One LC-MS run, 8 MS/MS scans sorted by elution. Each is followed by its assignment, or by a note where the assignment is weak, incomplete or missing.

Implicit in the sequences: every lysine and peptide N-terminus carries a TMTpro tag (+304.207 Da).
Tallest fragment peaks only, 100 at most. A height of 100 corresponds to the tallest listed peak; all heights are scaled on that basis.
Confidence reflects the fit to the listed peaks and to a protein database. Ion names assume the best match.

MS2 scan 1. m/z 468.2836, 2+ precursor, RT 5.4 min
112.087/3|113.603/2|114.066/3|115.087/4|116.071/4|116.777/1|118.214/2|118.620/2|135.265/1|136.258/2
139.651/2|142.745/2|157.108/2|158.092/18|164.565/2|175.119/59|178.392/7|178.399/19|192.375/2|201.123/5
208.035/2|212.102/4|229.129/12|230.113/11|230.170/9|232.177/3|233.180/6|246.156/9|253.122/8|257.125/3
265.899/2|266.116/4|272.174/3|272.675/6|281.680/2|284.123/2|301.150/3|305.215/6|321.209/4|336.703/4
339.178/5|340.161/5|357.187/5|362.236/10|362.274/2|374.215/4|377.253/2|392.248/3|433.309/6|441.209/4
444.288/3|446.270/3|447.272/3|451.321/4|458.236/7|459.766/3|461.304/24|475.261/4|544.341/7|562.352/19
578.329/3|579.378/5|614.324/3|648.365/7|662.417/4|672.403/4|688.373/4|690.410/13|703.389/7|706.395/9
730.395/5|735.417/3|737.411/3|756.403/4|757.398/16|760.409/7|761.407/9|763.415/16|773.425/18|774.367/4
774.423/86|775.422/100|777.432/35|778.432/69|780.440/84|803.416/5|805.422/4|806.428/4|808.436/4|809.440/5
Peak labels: nothing assigned
Candidate peptides: not identified

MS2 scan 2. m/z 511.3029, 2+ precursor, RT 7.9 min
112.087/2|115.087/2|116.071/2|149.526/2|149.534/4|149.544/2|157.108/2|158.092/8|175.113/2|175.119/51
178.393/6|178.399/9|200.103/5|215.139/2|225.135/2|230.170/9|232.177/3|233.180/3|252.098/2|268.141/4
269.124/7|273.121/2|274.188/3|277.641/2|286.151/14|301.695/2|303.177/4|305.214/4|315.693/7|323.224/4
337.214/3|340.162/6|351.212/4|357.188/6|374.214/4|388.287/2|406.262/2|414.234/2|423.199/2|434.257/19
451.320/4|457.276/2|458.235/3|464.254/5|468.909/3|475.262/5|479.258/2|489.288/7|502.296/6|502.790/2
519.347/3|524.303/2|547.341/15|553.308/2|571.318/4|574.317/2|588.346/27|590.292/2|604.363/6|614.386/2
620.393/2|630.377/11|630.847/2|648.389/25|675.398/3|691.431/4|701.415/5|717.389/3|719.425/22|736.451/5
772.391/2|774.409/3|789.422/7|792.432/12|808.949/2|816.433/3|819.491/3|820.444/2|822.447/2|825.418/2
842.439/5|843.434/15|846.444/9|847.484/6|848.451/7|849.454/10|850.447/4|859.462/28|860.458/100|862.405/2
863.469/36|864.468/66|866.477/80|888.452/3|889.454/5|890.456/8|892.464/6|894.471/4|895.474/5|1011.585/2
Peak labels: nothing assigned
Candidate peptides: unidentified

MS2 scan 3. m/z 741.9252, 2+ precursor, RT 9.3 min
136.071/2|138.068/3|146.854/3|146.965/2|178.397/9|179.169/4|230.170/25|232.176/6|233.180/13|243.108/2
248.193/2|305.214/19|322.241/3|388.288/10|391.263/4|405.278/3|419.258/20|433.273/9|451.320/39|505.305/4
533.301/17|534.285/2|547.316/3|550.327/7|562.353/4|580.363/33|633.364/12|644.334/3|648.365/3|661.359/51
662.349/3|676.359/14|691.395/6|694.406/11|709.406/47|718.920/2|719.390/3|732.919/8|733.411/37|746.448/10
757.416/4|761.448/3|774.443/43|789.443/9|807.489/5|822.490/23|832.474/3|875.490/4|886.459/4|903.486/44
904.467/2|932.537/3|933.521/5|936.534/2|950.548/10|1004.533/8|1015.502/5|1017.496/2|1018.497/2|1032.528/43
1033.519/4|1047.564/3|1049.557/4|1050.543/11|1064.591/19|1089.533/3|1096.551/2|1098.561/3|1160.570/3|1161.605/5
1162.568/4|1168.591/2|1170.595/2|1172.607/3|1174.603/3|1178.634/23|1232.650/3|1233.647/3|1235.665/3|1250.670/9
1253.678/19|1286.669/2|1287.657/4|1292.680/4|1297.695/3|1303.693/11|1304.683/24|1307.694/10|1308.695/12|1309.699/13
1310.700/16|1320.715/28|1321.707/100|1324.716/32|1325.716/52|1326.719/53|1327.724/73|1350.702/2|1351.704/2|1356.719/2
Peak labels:
451.320,y1
580.363,y2
709.406,y3
822.490,y4
950.548,y5
1064.591,y6
419.258,b1
533.301,b2
661.359,b3
774.443,b4
903.486,b5
1032.528,b6
562.353,y2-H2O
691.395,y3-H2O
932.537,y5-H2O
933.521,y5-NH3
1047.564,y6-NH3
644.334,b3-NH3
757.416,b4-NH3
886.459,b5-NH3
1015.502,b6-NH3
391.263,a1
505.305,a2
633.364,a3
746.448,a4
875.490,a5
1004.533,a6
732.919,p-H2O²⁺
733.411,p-NH3²⁺
305.214,whole tag
Candidate peptides:
1. NNQIEEK [probable, 95%]

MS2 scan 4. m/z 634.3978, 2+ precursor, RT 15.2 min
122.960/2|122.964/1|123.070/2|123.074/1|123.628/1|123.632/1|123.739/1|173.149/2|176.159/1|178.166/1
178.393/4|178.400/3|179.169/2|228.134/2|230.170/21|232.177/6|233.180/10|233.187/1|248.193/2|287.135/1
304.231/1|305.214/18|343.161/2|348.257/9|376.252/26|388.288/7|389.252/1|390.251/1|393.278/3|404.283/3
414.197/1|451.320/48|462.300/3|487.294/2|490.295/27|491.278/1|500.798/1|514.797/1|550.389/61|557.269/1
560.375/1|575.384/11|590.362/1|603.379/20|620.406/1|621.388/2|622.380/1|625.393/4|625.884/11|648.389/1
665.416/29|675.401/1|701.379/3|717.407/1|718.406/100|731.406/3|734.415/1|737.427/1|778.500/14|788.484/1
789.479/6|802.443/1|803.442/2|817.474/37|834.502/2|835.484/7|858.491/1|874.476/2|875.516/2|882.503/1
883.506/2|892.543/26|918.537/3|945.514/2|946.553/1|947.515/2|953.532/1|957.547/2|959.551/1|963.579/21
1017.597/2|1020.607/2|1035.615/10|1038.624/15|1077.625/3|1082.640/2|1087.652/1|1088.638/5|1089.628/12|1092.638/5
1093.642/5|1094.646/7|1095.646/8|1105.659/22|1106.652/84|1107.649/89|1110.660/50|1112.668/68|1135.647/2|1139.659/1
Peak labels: nothing assigned
Candidate peptides: not identified

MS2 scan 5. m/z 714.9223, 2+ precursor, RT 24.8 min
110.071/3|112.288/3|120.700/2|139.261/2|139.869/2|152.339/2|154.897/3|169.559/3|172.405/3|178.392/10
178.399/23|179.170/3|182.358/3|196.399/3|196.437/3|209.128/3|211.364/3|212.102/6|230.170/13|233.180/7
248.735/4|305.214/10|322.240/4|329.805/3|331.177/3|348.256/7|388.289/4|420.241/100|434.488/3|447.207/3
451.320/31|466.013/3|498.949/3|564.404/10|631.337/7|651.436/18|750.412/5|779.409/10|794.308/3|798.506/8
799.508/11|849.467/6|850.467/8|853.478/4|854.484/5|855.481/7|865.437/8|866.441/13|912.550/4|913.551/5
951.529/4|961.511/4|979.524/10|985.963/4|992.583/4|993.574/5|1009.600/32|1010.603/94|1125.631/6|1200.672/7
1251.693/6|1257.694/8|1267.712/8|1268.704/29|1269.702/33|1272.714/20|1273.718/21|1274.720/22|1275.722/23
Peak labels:
451.320,y1
564.404,y2
651.436,y3
798.506,y4
912.550,y5
1009.600,y6
420.241,b1
631.337,b3
865.437,b5
992.583,y6-NH3
305.214,whole tag
Candidate peptides:
1. DPNFSIK [probable, 95%]

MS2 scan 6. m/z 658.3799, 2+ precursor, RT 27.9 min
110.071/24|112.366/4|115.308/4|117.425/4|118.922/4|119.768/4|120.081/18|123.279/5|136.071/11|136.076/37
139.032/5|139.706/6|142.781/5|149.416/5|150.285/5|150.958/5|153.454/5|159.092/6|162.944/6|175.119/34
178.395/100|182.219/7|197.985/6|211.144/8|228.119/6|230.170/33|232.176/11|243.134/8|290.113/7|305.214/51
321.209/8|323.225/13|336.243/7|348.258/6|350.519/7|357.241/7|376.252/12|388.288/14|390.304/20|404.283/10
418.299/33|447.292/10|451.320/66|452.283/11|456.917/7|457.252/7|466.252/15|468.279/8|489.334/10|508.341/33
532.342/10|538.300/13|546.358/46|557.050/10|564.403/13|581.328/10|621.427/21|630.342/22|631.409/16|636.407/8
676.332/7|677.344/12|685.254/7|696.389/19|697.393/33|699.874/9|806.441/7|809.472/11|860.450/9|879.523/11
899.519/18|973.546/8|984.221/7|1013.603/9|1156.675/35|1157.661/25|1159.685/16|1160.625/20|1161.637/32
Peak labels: nothing assigned
Candidate peptides: no peptide assigned

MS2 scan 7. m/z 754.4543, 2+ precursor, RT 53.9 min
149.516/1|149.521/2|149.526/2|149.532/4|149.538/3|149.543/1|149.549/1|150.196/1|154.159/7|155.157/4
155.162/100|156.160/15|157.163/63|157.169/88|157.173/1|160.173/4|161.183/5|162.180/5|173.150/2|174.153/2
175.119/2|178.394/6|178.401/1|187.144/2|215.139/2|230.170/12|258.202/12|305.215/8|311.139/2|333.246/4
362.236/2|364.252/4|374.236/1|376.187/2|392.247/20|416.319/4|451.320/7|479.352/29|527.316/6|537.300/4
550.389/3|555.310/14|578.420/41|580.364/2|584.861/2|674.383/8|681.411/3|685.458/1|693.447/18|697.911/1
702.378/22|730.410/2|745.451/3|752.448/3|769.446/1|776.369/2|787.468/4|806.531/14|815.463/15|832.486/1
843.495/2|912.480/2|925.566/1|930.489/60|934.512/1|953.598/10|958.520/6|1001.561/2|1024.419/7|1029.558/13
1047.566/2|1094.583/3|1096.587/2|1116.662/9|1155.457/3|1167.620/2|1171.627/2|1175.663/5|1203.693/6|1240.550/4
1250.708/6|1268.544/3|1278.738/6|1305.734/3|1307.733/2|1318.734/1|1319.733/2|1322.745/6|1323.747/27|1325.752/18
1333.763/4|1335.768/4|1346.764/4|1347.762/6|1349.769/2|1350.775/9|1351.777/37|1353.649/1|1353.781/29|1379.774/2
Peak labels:
451.320,y1
580.364,y2
693.447,y3
806.531,y4
953.598,y5
1116.662,y6
392.247,b1
555.310,b2
702.378,b3
815.463,b4
537.300,b2-H2O
364.252,a1
527.316,a2
674.383,a3
787.468,a4
745.451,p-H2O²⁺
305.215,whole tag
Candidate peptides:
1. SYFILEK [uncertain, 45%]
2. SYIFLEK [outside chance, 10%]
Two adjacent residues could be the other way round.

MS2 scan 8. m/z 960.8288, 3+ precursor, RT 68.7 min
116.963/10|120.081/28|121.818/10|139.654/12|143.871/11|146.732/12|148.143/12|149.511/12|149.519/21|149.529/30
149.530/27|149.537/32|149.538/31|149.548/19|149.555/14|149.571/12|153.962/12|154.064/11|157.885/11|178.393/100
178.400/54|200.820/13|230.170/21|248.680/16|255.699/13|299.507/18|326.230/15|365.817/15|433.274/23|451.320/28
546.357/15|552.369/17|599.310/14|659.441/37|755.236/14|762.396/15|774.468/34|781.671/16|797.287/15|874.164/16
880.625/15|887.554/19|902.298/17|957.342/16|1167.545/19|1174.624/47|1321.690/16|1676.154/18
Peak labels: nothing assigned
Candidate peptides: none found

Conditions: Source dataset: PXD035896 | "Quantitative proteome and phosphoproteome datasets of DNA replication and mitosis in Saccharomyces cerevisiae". organism=Saccharomyces cerevisiae. Recorded for this sample: strain: W303; material: cells; genotype: wild type; medium: YEPD (yeast extract, peptone, glucose); method: TMT isobaric labelling. Digested with trypsin. The method of fragmentation was HCD.